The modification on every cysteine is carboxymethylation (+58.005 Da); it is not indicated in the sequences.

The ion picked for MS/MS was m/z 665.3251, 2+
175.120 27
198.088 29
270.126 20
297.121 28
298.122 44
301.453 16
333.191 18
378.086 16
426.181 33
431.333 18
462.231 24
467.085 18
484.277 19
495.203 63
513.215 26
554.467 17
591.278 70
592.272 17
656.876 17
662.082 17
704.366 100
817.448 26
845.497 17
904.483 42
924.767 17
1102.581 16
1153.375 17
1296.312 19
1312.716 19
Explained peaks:
y1 +R 175.12
y3 +SA 333.19
y4 +E 462.23
y5 +E 591.28
y6 +I 704.37
y7 +L 817.45
y8 +S 904.48
b2 +[Gln->pyro-Glu]-QW 298.12
b3 +Q 426.18
b4 +S 513.22
b4-H2O 495.20
a2 270.13
What it could be:
#1 [Gln->pyro-Glu]-QWQSLIEESAR (99%)
PTMs: cyclisation to pyroglutamate on the N-terminus
Chemical formula: C58H88N16O20
Mass error: -0.3 ppm
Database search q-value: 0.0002
From protein: Serine/threonine-protein kinase PAK 4 (PAK4, O96013)
Position in protein: 38-48
Observed mass: 1328.636 Da
Residues whose order the peaks leave open: Q1-W2, S9-A10

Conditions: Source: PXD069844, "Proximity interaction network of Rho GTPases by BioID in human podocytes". Species sampled: Homo sapiens. Conditions of this sample: material: immortalized podocytes, streptavidin pulldown; treatment: BioID bait Cdc42; genotype: nucleotide-free mutant. Digestion enzyme: trypsin. Acquisition was done on Orbitrap Fusion.